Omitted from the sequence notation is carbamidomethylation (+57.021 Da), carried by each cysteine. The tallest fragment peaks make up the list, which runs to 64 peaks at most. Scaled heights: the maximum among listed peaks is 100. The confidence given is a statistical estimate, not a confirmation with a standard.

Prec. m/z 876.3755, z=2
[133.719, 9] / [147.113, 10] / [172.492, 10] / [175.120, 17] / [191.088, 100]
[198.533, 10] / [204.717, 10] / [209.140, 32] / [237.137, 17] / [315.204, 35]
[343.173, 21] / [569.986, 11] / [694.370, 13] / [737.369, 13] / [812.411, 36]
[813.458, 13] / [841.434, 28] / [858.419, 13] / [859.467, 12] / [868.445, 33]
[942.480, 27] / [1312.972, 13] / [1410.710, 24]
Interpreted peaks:
147.113 y(1)
315.204 y(3)
694.370 y(7)
841.434 y(8)
942.480 y(9)
Likeliest peptide: ASNTCEM(ox)TFGANHPAK
Posterior probability: 0.90
Modifications: oxidation on M7
Elemental formula: C71H110N22O26S2
Monoisotopic mass: 1750.7403 Da
Precursor mass error: -2.2 ppm
Explained intensity: 22%
Observed mass: 1750.736 Da

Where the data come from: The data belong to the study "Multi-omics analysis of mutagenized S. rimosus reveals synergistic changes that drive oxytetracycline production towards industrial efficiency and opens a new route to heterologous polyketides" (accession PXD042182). Biological source: Streptomyces rimosus subsp. rimosus. Digested with trypsin. The measurements were made on Q Exactive HF. These are deconvoluted peaks, so an ion of higher charge, the precursor included, can appear at its 1+ m/z.